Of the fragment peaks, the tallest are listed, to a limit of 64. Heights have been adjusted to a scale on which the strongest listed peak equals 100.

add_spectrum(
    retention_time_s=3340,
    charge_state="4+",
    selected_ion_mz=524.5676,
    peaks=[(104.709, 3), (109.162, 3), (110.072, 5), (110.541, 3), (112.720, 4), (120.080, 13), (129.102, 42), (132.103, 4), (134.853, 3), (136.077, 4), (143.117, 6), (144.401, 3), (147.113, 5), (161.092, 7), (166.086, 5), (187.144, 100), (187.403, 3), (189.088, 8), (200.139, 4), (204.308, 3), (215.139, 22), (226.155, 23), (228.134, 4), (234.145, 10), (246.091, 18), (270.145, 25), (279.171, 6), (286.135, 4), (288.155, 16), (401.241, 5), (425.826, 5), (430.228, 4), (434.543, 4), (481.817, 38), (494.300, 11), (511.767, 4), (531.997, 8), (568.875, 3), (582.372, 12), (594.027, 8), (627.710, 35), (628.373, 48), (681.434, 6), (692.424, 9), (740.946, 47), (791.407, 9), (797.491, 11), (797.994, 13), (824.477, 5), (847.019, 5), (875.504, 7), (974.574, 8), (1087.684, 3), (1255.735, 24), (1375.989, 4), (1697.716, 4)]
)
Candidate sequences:
1) TITSVLPKPALVASRVEVSK (0.99)
Molecular formula: C94H167N25O28; Monoisotopic mass: 2094.2412 Da; Error: +0.0 ppm; Matched intensity: 71%; Cleavages seen: 11 of 19; Protein: Carbamoyl-phosphate synthase [ammonia], mitochondrial (CPS1, P31327); Residues: 405-424; Taxon: Homo sapiens; Measured neutral mass: 2094.241 Da
Annotation:
y1-H2O	129.102
y1	147.113
internal-TS-CO	161.092
a2	187.144
internal-TS	189.088
b2	215.139
internal-PK	226.155
y2	234.145
internal-TSV-H2O	270.145
internal-TSV	288.155
internal-ITSV	401.241
y14^3	494.300
y15^3	531.997
y17^3	594.027
y18^3	627.710
y12^2	628.373
y13^2	692.424
y14^2	740.946
y15^2	797.491
y15^2 M+1	797.994
y16^2	847.019
y8	875.504
y9	974.574
y12	1255.735

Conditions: The sample derives from Homo sapiens. Acquired with HCD fragmentation.